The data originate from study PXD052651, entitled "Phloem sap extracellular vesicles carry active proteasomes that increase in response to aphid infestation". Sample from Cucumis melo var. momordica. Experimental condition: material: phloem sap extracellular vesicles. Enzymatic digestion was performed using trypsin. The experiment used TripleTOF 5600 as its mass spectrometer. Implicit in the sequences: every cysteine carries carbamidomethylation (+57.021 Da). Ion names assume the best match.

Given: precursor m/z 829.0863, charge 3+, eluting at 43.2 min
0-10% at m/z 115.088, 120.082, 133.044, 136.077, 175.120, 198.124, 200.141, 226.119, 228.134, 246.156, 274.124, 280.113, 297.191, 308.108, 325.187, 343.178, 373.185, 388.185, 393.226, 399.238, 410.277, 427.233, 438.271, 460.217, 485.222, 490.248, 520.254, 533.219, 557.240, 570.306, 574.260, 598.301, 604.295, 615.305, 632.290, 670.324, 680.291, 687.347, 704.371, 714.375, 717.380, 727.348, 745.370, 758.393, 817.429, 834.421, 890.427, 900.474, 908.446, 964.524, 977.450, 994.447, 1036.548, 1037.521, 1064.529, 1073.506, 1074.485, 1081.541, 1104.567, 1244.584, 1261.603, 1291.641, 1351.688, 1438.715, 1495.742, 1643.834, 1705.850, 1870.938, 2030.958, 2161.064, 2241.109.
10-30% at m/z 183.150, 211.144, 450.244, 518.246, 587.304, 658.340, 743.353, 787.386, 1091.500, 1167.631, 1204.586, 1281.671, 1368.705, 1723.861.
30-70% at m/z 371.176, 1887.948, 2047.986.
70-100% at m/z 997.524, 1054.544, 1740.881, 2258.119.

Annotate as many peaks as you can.
175.120: y1 +R, 246.156: y2 +A, 393.226: y3 +F, 450.244: y4 +G, 587.304: y5 +H, 658.340: y6 +A, 787.386: y7 +E, 900.474: y8 +L, 997.524: y9 +P, 1054.544: y10 +G, 1167.631: y11 +L, 1281.671: y12 +N, 1368.705: y13 +S, 758.393: y14 2+ +F, 1643.834: y15 +Q, 1740.881: y16 +P, 1887.948: y17 +F, 2047.986: y18 +C, 2161.064: y19 +I, 2258.119: y20 +P, 228.134: b3 +GGI, 325.187: b4 +P, 438.271: b5 +I, 598.301: b6 +C, 745.370: b7 +F, 1204.586: b11, 1037.521: y10-NH3, 1351.688: y13-NH3, 1723.861: y16-NH3, 1870.938: y17-NH3, 2030.958: y18-NH3, 2241.109: y20-NH3, 200.141: a3, 297.191: a4, 410.277: a5, 570.306: a6, 717.380: a7, 183.150: int IP-CO, 198.124: int PQ-CO, 211.144: int IP, 226.119: int PQ, 274.124: int IC, 280.113: int CF-CO, 308.108: int CF, 371.176: int PIC, 373.185: int FPQ, 460.217: int PQFS, 518.246: int PICF, 520.254: int FPQF, 533.219: int CFPQ, 574.260: int PQFSN, 687.347: int PQFSNL, 743.353: int PICFPQ, 120.082: immonium F, 133.044: immonium C(cam)

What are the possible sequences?
GGIPICFPQFSNLGPLEAHGFAR
Estimated probability: 0.99
Also possible: none